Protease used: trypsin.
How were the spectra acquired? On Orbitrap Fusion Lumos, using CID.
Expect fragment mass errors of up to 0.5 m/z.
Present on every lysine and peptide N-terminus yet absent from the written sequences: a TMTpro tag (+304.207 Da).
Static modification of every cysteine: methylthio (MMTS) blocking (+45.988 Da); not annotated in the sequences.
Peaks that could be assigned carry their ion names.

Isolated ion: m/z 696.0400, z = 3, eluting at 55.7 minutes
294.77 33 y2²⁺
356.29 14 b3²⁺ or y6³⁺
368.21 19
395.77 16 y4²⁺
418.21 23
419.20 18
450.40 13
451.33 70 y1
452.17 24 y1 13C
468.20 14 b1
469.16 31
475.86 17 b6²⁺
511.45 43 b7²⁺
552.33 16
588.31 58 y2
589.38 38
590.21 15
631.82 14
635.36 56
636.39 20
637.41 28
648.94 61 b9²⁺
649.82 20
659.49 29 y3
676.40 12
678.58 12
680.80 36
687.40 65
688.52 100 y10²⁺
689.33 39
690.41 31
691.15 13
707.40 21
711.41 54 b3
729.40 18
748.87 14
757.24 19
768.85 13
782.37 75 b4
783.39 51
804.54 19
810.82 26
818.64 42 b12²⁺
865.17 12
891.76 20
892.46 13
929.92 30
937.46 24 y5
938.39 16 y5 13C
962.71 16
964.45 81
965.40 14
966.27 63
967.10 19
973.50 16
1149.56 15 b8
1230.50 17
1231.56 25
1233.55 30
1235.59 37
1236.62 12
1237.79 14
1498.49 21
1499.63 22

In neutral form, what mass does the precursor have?
2085.098 Da, obtained as 3 × (m/z − 1.00728).

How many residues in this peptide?
Residue count: 13.

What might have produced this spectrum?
{"YQDAPAAQFMAHK": "very strong, 99%"}